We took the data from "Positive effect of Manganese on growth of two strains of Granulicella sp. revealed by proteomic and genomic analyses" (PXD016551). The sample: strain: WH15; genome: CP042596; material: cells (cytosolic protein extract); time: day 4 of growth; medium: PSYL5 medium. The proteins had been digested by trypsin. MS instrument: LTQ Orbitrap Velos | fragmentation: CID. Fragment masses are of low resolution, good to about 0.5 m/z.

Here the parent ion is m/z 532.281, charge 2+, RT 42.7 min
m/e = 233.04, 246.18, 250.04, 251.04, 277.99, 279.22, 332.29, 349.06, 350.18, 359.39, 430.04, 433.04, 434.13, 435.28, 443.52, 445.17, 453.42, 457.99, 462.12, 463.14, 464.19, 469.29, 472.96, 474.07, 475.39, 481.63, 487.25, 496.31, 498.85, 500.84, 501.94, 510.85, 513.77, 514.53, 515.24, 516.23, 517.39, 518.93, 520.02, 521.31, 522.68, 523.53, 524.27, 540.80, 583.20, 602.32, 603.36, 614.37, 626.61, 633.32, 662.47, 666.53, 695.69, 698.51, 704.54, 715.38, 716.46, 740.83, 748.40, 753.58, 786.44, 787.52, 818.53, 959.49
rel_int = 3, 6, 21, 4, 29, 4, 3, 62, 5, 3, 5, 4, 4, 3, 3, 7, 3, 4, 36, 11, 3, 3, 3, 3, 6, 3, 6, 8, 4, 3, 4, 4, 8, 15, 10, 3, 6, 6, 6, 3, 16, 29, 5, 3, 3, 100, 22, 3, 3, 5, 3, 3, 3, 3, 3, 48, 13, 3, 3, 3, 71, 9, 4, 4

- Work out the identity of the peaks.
  m/z 246.18: y2 +AR
m/z 602.32: y6
m/z 715.38: y7 +I
m/z 786.44: y8 +A
m/z 277.99: b2 +NY
m/z 349.06: b3 +A
m/z 462.12: b4 +I
m/z 445.17: b4-17
m/z 250.04: a2
m/z 523.53: p-18(2+)
m/z 350.18: b3 M+1
m/z 463.14: b4 M+1
m/z 603.36: y6 M+1
m/z 716.46: y7 M+1
m/z 787.52: y8 M+1

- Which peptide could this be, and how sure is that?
  NYAIGDALAR
Reliability: 99%

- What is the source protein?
  Leucine--tRNA ligase (leuS, A0A7W8E3D7, Granulicella aggregans), residues 67 to 76.

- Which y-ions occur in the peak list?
  y2, y6, y7 and y8.